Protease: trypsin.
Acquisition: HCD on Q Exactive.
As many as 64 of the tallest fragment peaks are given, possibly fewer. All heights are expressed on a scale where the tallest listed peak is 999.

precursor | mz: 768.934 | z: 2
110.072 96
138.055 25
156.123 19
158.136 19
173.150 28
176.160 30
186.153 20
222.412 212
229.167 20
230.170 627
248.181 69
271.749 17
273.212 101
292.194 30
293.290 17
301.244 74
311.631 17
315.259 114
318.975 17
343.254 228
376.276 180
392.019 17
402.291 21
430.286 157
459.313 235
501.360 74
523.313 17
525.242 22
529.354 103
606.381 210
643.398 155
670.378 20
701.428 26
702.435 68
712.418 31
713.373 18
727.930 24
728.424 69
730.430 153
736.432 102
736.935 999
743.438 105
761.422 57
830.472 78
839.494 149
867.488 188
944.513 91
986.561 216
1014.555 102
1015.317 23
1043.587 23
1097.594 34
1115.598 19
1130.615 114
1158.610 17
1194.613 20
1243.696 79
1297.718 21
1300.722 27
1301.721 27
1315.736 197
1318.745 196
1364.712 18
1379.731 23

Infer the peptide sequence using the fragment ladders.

Given a precursor m/z of 768.934 and a charge of 2+, the neutral mass equals 1535.853 Da.

y series, C-terminal end first, starting from the mass of water plus a proton (19.018):
y1 376.276: +357.258 = K(+229.16)
y2 523.313: +147.037 = M(+15.99)
y3 670.378: +147.065 = F
y ion 1194.613: +524.235 = a gap of unknown composition
Remaining mass between the last y ion and MH+: 342.25 = L/I with the terminal +229.16

b ladder, starting at 1.007 for a proton, read from the N-terminus:
b1 343.254: +342.247 = L/I with the terminal +229.16
b2 430.286: +87.032 = S
b3 529.354: +99.068 = V
b4 643.398: +114.044 = N
b5 730.430: +87.032 = S
b6 867.488: +137.058 = H
b7 1014.555: +147.067 = F
End of the b ladder to MH+ - H2O: 504.30 = a mass that would fit K(+229.16) + M(+15.99)

We match the spectrum to [TMT6plex]-LSVNSHFM[Oxidation]K[TMT6plex], calculated mass 1535.854 Da. These steps cannot tell L from I.

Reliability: firm
Matched peaks: 736.94 is precursor-CH4SO++, 230.17 is cleaved tag, 459.31 is y2-CH4SO, 343.25 is b1, 986.56 is a7, 606.38 is y3-CH4SO, 867.49 is b6, 376.28 is y1, 430.29 is b2, 643.40 is b4, 730.43 is b5, 839.49 is a6, 315.26 is a1, 1130.62 is y8-CH4SO, 743.44 is y4-CH4SO, 529.35 is b3, 1014.56 is b7, 110.07 is immonium H, 944.51 is y6-CH4SO, 830.47 is y5-CH4SO, 501.36 is a3, 702.44 is a5, 1097.59 is b8-CH4SO, 712.42 is b5-H2O, 1043.59 is y7-CH4SO, 402.29 is a2, 1194.61 is y8, 670.38 is y3, 523.31 is y2